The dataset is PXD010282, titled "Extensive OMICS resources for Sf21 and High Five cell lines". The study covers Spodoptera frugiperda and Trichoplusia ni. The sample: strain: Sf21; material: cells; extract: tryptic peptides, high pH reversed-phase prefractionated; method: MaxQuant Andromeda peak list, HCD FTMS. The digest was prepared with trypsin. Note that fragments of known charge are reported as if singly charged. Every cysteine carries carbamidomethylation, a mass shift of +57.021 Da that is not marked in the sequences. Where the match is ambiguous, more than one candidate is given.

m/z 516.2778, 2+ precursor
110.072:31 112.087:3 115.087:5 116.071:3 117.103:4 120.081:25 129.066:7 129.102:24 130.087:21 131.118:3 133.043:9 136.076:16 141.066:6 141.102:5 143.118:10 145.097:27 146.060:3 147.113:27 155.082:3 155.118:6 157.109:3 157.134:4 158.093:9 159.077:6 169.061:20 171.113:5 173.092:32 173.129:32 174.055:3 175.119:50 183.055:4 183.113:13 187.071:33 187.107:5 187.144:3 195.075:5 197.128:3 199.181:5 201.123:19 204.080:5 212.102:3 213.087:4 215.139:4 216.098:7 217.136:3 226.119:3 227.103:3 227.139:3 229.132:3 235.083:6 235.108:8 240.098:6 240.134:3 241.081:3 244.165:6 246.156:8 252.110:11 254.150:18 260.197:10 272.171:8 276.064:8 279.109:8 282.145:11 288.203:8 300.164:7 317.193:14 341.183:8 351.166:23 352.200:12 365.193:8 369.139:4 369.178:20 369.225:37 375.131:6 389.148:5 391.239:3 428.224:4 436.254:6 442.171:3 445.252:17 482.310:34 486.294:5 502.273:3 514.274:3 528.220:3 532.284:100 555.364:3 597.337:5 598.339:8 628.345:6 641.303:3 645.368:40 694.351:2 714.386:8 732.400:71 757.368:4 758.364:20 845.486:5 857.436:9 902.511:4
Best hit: EGLSLSQAAR
Match probability: 99%
Also possible: none
Modifications: none
Molecular formula: C42H74N14O16
Mass error: +0.3 ppm
Matched intensity: 39%
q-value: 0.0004
Precursor neutral mass: 1030.541 Da
Fragment annotation: Imm-R-NH3 112.087, y1-H2O+ 157.109, y1-NH3+ 158.093, a2+ 159.077, b2-H2O+ 169.061, y1+ 175.119, b2+ 187.071, y2-NH3+ 229.132, y2+ 246.156, b3-H2O+ 282.145, y3-NH3+ 300.164, y3+ 317.193, b4-H2O+ 369.178, y4-NH3+ 428.224, y4+ 445.252, y5-H2O+ 514.274, y5+ 532.284, y6-NH3+ 628.345, y6+ 645.368, y7-H2O+ 714.386, y7+ 732.400, y8+ 845.486, b9+ 857.436, y9+ 902.511